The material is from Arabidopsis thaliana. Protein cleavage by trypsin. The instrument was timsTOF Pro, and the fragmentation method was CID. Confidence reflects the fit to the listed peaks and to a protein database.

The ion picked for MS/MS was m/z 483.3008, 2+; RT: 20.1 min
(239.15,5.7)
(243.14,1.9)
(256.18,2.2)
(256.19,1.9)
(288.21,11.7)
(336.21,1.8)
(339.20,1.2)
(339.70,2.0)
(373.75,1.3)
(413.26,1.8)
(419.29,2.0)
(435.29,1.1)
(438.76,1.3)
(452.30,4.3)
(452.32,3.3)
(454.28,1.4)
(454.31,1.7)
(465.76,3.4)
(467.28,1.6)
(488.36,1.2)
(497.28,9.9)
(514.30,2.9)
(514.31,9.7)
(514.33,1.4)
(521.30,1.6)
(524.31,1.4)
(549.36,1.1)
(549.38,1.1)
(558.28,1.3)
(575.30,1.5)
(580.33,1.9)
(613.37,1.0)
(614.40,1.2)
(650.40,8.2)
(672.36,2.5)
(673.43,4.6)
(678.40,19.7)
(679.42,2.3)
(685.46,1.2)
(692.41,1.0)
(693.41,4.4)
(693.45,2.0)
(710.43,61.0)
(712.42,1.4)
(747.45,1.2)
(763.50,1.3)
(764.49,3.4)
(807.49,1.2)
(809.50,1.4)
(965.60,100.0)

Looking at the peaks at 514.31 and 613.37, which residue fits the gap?
The residue matching the gap of 99.06 is valine (V), residue mass 99.07.

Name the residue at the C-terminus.
Arginine, written R.

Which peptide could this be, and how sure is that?
VRPVPEIR, 98%

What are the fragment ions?
288.21	y2
514.31	y4
613.37	y5
710.43	y6
256.18	b2
452.30	b4
549.36	b5
678.40	b6
339.70	b6(2+)
497.28	y4-17
692.41	y6-18
693.41	y6-17
239.15	b2-17
336.21	b3-17
650.40	a6
965.60	prec